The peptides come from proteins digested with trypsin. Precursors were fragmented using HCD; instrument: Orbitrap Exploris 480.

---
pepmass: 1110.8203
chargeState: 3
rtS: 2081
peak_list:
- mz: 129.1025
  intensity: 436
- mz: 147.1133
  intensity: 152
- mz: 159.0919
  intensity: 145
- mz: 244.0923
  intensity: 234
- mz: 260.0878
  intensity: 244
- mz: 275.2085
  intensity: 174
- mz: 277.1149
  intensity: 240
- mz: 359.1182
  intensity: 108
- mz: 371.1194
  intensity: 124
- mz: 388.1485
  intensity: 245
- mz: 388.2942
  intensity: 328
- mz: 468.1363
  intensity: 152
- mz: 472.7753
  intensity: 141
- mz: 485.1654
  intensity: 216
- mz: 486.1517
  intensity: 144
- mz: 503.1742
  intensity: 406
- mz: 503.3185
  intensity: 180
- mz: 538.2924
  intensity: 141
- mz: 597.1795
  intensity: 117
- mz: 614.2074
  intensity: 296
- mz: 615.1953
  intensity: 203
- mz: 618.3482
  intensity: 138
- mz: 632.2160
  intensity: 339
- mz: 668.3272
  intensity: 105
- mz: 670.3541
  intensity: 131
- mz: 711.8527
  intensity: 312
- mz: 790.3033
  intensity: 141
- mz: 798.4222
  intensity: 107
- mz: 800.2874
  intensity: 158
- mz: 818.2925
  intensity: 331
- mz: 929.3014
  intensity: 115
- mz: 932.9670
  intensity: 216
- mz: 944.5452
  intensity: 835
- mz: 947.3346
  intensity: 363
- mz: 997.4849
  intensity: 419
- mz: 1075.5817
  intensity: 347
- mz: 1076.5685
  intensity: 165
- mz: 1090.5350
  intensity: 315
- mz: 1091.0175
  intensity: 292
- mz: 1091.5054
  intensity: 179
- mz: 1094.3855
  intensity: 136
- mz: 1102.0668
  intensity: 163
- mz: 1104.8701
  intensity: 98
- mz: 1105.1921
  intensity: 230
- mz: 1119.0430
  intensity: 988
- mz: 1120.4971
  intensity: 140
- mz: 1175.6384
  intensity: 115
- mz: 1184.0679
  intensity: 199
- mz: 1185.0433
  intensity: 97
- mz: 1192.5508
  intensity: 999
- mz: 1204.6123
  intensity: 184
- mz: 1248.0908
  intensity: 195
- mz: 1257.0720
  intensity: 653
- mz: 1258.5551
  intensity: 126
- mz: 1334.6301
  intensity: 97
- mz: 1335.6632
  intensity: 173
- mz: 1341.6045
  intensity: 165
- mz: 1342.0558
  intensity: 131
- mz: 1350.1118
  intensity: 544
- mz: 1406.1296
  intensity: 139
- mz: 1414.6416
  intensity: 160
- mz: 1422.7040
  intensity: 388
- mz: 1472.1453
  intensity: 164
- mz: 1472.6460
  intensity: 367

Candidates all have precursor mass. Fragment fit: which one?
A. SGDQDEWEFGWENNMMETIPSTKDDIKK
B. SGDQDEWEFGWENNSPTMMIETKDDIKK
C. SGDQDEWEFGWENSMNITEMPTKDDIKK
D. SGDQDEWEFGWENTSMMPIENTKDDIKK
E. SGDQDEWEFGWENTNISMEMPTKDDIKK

Best fit: E

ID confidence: 90%
Peaks accounted for:
y(20) 2+: 1192.5508
y(19) 2+: 1119.0430
y(8): 944.5452
y(21) 2+: 1257.0720
y(22) 2+: 1350.1118
y(1)-H2O: 129.1025
y(17) 2+: 997.4849
b(5): 503.1742
y(12): 1422.7040
y(24) 2+ isotope: 1472.6460
b(8): 947.3346
y(9): 1075.5817
b(6): 632.2160
b(7): 818.2925
y(3): 388.2942
y(18) 2+: 1090.5350
y(12) 2+: 711.8527
b(6)-H2O: 614.2074
b(4): 388.1485
b(3): 260.0878
internal DQ: 244.0923
b(5)-H2O: 485.1654
y(16) 2+: 932.9670
b(6)-NH3: 615.1953
y(20)-NH3 2+: 1184.0679
y(21)-H2O 2+: 1248.0908
y(10): 1204.6123
y(4): 503.3185
y(2): 275.2085
y(11): 1335.6632
y(22)-NH3 2+: 1341.6045
y(24) 2+: 1472.1453
y(23) 2+: 1414.6416
b(7)-H2O: 800.2874
y(1): 147.1133
imm(W): 159.0919
b(5)-NH3: 486.1517
y(8) 2+: 472.7753
a(7): 790.3033
y(9) 2+: 538.2924
y(23)-NH3 2+: 1406.1296
y(5): 618.3482
b(9): 1094.3855
b(4)-NH3: 371.1194
internal DQD: 359.1182
y(11) 2+: 668.3272